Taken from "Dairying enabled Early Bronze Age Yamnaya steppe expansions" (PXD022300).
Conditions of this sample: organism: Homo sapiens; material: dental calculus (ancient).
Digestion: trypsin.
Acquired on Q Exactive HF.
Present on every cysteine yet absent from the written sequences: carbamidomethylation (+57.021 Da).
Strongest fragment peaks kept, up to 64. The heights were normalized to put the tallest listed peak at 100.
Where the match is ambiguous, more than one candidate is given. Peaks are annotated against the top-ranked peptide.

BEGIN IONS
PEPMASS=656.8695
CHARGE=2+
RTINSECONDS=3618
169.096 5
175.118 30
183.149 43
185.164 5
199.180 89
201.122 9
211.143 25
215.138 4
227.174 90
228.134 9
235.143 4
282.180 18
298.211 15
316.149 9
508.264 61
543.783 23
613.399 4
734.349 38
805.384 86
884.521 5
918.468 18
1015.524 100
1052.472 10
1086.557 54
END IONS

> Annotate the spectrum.
175.118 y1 +R
734.349 y6
805.384 y7 +A
918.468 y8 +I
1015.524 y9 +P
508.264 y9 2+
1086.557 y10 +A
543.783 y10 2+
227.174 b2 +LI
298.211 b3 +A
199.180 a2
169.096 internal AP
183.149 internal PI-CO
211.143 internal PI
282.180 internal IAP

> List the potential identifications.
LIAPIAMEQ(deam)GLR
Confidence: highly likely, 90%
Also possible: none in contention

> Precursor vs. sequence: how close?
Calc. m/z 656.8683, error +1.8 ppm.

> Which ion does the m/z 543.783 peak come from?
The signal at m/z 543.783 corresponds to y10 2+, namely the last 10 residues (APIAMEQGLR), charge 2+.

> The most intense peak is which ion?
mz=1015.524; ion=y9; description=the last 9 residues (PIAMEQGLR), charge 1+